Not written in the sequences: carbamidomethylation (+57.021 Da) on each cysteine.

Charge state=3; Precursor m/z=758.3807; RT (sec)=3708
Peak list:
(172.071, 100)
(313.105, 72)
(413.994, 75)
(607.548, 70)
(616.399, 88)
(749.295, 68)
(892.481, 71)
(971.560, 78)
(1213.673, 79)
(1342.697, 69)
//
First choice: GNGEETETLENQNIQLDLKK - 60%
Fragment matches:
  172.071 b2
  616.399 y5
  1213.673 y10

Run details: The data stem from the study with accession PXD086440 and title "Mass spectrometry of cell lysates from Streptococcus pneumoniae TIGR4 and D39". Species in the dataset: Streptococcus pneumoniae TIGR4 and Streptococcus pneumoniae D39. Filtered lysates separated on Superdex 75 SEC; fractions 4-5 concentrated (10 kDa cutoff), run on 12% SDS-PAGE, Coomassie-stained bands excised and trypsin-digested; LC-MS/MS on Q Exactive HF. Experimental condition: strain: TIGR4; genotype: wild type; material: cell lysate; extract: size-exclusion fractions 4-5, >10 kDa, SDS-PAGE band. Proteins were digested with trypsin. The measurements were made on Q Exactive HF.